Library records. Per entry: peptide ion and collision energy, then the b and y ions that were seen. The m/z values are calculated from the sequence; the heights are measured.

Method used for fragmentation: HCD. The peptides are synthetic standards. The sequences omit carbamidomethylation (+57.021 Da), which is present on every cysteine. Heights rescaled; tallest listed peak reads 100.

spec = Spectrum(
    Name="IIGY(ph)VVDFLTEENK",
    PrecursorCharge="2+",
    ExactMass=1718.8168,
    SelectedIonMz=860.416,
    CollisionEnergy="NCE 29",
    mz_values=np.array([147.113, 227.175, 261.156, 284.197, 390.198, 519.241, 527.227, 620.289, 626.295, 733.373, 803.874, 880.441, 995.468, 1094.536, 1193.605, 1436.635, 1493.656]),
    intensity_values=np.array([6, 40, 6, 16, 9, 10, 28, 37, 20, 23, 7, 37, 60, 62, 34, 7, 100]),
    annotation=["y1", "b2", "y2", "b3", "y3", "y4", "b4", "y5", "b5", "y6", "y13++", "y7", "y8", "y9", "y10", "y11", "y12"]
)

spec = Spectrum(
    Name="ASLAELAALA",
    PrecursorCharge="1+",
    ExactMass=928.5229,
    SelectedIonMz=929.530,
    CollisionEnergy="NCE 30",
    mz_values=np.array([203.139, 272.160, 343.198, 472.240, 585.324, 656.361, 727.398, 840.483]),
    intensity_values=np.array([7, 29, 42, 54, 75, 100, 63, 4]),
    annotation=["y2", "b3", "b4", "b5", "b6", "b7", "b8", "b9"]
)

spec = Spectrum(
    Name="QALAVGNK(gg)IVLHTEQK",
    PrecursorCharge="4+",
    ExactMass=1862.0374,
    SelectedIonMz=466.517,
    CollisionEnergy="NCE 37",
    mz_values=np.array([147.113, 200.103, 275.171, 313.187, 321.664, 378.206, 384.224, 404.214, 427.740, 441.917, 483.293, 484.282, 505.262, 605.351, 642.321, 654.357, 662.373, 690.883, 755.405, 854.473, 967.557]),
    intensity_values=np.array([62, 16, 33, 24, 27, 23, 20, 16, 23, 7, 6, 28, 99, 23, 100, 14, 26, 37, 86, 90, 35]),
    annotation=["y1", "b2", "y2", "b3", "y5++", "y6++", "b4", "y3", "y7++", "y10+++", "b5", "y8++", "y4", "y9++", "y5", "b7", "y10++", "y11++", "y6", "y7", "y8"]
)

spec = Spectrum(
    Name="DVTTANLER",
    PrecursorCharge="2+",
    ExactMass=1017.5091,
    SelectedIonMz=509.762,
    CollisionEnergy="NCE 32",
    mz_values=np.array([175.119, 215.103, 304.162, 316.150, 352.190, 402.714, 417.246, 531.289, 602.326, 703.373, 804.421]),
    intensity_values=np.array([8, 38, 5, 8, 1, 3, 7, 24, 54, 51, 100]),
    annotation=["y1", "b2", "y2", "b3", "y6++", "y7++", "y3", "y4", "y5", "y6", "y7"]
)

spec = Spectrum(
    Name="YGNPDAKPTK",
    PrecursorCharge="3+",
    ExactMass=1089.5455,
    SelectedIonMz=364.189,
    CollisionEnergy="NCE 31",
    mz_values=np.array([147.113, 221.092, 248.160, 272.676, 335.135, 345.213, 378.716, 464.248, 473.308, 544.345, 659.372, 756.425]),
    intensity_values=np.array([21, 10, 9, 6, 8, 56, 100, 7, 5, 19, 21, 31]),
    annotation=["y1", "b2", "y2", "y5++", "b3", "y3", "y7++", "y9++", "y4", "y5", "y6", "y7"]
)

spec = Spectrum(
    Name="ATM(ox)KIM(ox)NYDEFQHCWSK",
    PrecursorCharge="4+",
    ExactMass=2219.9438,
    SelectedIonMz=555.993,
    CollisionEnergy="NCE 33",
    mz_values=np.array([147.113, 173.092, 234.145, 320.127, 359.160, 420.224, 423.190, 496.724, 561.245, 580.255, 618.759, 634.615, 683.627, 700.290, 717.314, 757.312, 830.830, 845.372, 887.372, 951.419, 992.441, 1121.483, 1236.510]),
    intensity_values=np.array([57, 45, 53, 3, 32, 28, 4, 27, 17, 76, 58, 23, 21, 28, 100, 15, 17, 23, 13, 12, 20, 11, 17]),
    annotation=["y1", "b2", "y2", "b3", "y5++", "y3", "y6++", "y7++", "y8++", "y4", "y9++", "y14+++", "y15+++", "y10++", "y5", "y11++", "y12++", "y6", "y13++", "y14++", "y7", "y8", "y9"]
)

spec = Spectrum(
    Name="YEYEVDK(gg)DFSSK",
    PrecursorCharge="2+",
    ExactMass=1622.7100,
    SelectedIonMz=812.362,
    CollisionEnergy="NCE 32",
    mz_values=np.array([147.113, 234.145, 293.113, 321.177, 413.209, 456.177, 468.245, 470.722, 520.256, 521.230, 583.272, 584.778, 585.219, 666.309, 684.288, 825.410, 940.437, 1039.505, 1168.548, 1331.611, 1460.654]),
    intensity_values=np.array([5, 9, 100, 12, 1, 16, 20, 1, 6, 2, 16, 2, 11, 15, 2, 24, 53, 52, 33, 36, 3]),
    annotation=["y1", "y2", "b2", "y3", "y6++", "b3", "y4", "y7++", "y8++", "b7++", "y5", "y9++", "b4", "y10++", "b5", "y6", "y7", "y8", "y9", "y10", "y11"]
)

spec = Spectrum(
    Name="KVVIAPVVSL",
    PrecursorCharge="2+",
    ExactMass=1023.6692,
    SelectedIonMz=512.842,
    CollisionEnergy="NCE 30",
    mz_values=np.array([132.102, 219.134, 228.171, 304.710, 318.202, 327.239, 354.244, 403.779, 440.323, 447.295, 511.360, 514.324, 585.361, 608.413, 707.481, 806.550, 893.582]),
    intensity_values=np.array([23, 100, 2, 14, 8, 4, 3, 2, 11, 4, 33, 8, 5, 8, 69, 52, 11]),
    annotation=["y1", "y2", "b2", "b6++", "y3", "b3", "b7++", "b8++", "b4", "b9++", "b5", "y5", "y6", "b6", "b7", "b8", "b9"]
)

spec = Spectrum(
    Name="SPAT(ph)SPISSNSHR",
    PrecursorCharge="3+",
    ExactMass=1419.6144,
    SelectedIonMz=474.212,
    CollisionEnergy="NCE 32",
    mz_values=np.array([175.119, 185.092, 200.109, 256.129, 257.130, 300.646, 312.178, 344.162, 399.210, 437.143, 449.230, 492.746, 513.253, 524.175, 583.253, 600.285, 687.317, 734.312, 800.401, 897.454, 984.486]),
    intensity_values=np.array([24, 21, 5, 5, 4, 7, 5, 13, 19, 5, 17, 7, 24, 9, 5, 41, 100, 5, 11, 15, 3]),
    annotation=["y1", "b2", "y3++", "b3", "y4++", "y5++", "y2", "y6++", "y3", "b4", "y8++", "y9++", "y4", "b5", "y10++", "y5", "y6", "b7", "y7", "y8", "y9"]
)

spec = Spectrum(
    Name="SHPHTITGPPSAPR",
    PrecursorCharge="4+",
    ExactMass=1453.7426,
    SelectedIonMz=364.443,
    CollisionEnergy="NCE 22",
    mz_values=np.array([136.589, 175.119, 225.098, 264.150, 272.172, 280.632, 312.677, 337.174, 343.209, 387.698, 416.209, 430.241, 459.210, 464.735, 527.294, 556.778, 560.258, 831.411]),
    intensity_values=np.array([2, 5, 23, 3, 22, 4, 2, 3, 14, 3, 100, 39, 3, 13, 37, 2, 4, 4]),
    annotation=["y2++", "y1", "b2", "y5++", "y2", "b5++", "y6++", "b6++", "y3", "b7++", "b8++", "y4", "b4", "b9++", "y5", "b11++", "b5", "b8"]
)

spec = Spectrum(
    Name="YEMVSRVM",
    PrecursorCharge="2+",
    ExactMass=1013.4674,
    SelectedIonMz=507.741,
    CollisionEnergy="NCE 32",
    mz_values=np.array([150.058, 249.127, 293.113, 383.681, 405.228, 424.154, 492.260, 591.328, 722.369, 766.355, 851.411]),
    intensity_values=np.array([3, 2, 40, 1, 3, 4, 30, 37, 100, 2, 25]),
    annotation=["y1", "y2", "b2", "b6++", "y3", "b3", "y4", "y5", "y6", "b6", "y7"]
)

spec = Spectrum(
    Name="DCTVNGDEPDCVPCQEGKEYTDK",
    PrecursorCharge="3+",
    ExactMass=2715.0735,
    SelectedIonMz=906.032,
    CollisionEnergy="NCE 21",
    mz_values=np.array([147.113, 262.140, 276.065, 363.187, 377.113, 476.181, 590.224, 647.245, 655.293, 677.801, 727.335, 762.272, 807.350, 840.410, 891.315, 913.390, 977.911, 1035.425, 1063.936, 1103.395, 1120.957, 1170.491, 1221.015, 1354.594, 1362.494]),
    intensity_values=np.array([1, 1, 27, 2, 23, 17, 8, 3, 1, 40, 3, 4, 5, 2, 7, 45, 17, 11, 42, 1, 100, 27, 30, 4, 4]),
    annotation=["y1", "y2", "b2", "y3", "b3", "b4", "b5", "b6", "y5", "y11++", "y12++", "b7", "y13++", "y7", "b8", "y15++", "y16++", "y17++", "y18++", "b10", "y19++", "y20++", "y21++", "y11", "b12"]
)